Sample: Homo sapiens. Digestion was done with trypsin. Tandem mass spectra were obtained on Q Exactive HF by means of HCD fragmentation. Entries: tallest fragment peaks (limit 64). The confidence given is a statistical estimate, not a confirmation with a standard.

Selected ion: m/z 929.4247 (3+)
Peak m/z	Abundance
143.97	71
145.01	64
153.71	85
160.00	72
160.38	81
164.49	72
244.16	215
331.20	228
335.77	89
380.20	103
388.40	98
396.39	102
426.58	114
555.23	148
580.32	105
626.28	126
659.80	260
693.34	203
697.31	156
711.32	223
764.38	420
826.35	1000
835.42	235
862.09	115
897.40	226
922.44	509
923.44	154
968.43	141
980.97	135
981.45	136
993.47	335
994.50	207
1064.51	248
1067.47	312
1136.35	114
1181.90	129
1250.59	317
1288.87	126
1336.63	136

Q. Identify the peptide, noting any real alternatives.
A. APAEGEAAEPGSPTAAEGEAASAASSTSSPK (prob. 99%)

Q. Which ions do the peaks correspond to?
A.
244.16,y2
331.20,y3
555.23,b6
626.28,b7
693.34,y7
697.31,b8
764.38,y8
826.35,b9
835.42,y9
922.44,y10
923.44,parent-18^3+
980.97,y22^2+
993.47,y11
1064.51,y12
1067.47,b12
1250.59,y14
1336.63,b15

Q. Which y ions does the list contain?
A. y2, y3, y7, y8, y9, y10, y11, y12, y14 and y22.

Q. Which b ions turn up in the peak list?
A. b6, b7, b8, b9, b12 and b15.